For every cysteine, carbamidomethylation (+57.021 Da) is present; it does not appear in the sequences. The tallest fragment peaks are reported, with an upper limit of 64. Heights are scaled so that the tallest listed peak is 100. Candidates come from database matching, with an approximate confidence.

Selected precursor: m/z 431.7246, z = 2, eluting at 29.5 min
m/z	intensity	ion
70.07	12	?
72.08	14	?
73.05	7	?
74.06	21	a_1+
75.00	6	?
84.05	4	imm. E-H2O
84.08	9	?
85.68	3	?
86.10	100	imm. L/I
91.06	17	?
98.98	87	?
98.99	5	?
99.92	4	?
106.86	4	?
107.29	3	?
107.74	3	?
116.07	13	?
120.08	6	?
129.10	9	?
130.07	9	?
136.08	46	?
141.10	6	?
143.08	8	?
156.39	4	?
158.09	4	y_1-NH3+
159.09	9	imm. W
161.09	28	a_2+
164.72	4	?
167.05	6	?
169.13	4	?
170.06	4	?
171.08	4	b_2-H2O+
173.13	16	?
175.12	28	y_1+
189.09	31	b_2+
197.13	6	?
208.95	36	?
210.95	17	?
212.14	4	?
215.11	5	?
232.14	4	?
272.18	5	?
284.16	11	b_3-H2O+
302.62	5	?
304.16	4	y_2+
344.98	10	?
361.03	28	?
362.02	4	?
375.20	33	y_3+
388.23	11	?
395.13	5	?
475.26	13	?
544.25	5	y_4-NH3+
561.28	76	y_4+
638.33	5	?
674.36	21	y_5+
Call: TSIWAER
Estimated confidence: very high
Calculated mass: 861.4345 Da | Share of listed intensity explained: 45% | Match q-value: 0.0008 | Residues whose order the peaks leave open: T1-S2

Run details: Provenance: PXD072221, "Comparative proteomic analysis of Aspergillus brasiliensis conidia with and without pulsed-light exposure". Organism of origin: Aspergillus brasiliensis CBS 101740. Sample conditions: strain: CBS 101740; material: conidia; treatment: untreated control; dose: 0 J/cm2. Enzyme: trypsin. The instrument in this experiment was Q Exactive HF.